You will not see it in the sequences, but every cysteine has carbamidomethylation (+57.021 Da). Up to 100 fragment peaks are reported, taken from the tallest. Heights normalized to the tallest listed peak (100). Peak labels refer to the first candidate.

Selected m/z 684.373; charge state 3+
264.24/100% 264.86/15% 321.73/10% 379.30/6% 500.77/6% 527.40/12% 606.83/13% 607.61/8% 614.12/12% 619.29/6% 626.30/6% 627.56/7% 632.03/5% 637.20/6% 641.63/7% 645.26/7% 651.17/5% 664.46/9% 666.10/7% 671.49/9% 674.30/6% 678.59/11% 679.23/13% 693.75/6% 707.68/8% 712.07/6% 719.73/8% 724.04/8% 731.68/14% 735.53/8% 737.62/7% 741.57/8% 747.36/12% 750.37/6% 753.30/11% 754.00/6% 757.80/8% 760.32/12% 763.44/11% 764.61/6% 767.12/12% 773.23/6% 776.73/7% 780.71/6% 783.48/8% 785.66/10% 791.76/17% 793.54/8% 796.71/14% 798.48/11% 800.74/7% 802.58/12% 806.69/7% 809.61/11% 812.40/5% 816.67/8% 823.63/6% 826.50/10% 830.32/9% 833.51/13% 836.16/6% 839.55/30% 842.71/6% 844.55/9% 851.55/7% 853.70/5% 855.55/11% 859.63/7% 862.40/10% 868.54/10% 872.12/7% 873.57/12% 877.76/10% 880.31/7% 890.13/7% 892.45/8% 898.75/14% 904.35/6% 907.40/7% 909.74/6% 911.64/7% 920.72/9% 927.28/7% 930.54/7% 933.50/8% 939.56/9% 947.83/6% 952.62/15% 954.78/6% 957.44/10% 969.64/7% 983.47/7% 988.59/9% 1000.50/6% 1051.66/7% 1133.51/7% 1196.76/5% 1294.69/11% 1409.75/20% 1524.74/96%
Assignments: 527.40 y4; 264.24 y4(2+); 321.73 y5(2+) +D; 379.30 y6(2+) +D; 1000.50 y8 +QD; 500.77 y8(2+); 606.83 y10(2+) +IV; 664.46 y11(2+) +D; 785.66 y14(2+) +ANG; 898.75 y16(2+) +IL; 839.55 b8; 952.62 b9 +I; 1051.66 b10 +V; 1294.69 b12 +QD; 1409.75 b13 +D; 1524.74 b14 +D; 983.47 y8-NH3; 802.58 b15-H2O(2+); 678.59 p-H2O(3+)
Best match: VRILANGDIVQDDDPRVR
Match probability: 0.99
Elemental formula: C86H147N29O29 | Calculated mass: 2050.0919 Da | Intensity explained: 37% | Cleavages seen: 9 of 17 | Protein's organism: Pogona vitticeps

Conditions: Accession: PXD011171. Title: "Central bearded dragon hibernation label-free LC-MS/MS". The sample was prepared from Pogona vitticeps. Tissue homogenized in RIPA buffer with protease inhibitors, trypsin digestion, nanoLC C18 60 min gradient, Orbitrap Fusion Lumos positive DDA, HCD with ion-trap MS2, label-free quantification, Mascot search. Protease: trypsin. MS/MS acquired on Orbitrap Fusion Lumos. MS2 resolution: low (0.5 m/z tolerance).